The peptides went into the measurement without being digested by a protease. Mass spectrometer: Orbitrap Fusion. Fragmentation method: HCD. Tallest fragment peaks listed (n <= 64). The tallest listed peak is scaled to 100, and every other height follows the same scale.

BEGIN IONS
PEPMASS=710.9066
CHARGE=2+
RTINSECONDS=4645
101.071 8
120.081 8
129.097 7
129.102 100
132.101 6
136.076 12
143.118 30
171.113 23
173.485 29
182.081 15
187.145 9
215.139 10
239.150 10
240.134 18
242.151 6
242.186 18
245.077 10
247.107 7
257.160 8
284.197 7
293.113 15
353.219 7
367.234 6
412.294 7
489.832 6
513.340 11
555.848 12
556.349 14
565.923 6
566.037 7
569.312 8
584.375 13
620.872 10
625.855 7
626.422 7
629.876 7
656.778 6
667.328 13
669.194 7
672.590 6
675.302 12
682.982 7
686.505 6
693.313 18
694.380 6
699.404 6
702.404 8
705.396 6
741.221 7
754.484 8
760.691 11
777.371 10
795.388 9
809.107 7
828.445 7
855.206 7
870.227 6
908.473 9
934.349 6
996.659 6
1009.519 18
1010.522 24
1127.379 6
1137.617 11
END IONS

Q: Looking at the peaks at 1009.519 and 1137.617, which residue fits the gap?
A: Measured gap 128.098 versus residue mass 128.095: a match to lysine (K).

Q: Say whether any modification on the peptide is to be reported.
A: No.

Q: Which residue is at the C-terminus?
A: It is tyrosine (Y).

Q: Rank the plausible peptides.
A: GLLKTLQKLDEY
Confidence: confident, 99%

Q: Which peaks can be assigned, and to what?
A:
m/z 143.118: a2
m/z 171.113: b2
m/z 1009.519: y8
m/z 293.113: y2-H2O
m/z 182.081: y1
m/z 556.349: b10^2+ isotope
m/z 667.328: y5
m/z 136.076: imm Y
m/z 555.848: b10^2+
m/z 513.340: b5
m/z 1137.617: y9
m/z 777.371: y6-H2O
m/z 795.388: y6
m/z 908.473: y7
m/z 569.312: y9^2+
m/z 754.484: b7
m/z 101.071: imm Q
m/z 625.855: y10^2+
m/z 412.294: b4
m/z 284.197: b3
m/z 626.422: b6

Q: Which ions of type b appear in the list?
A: b2, b3, b4, b5, b6, b7 and b10.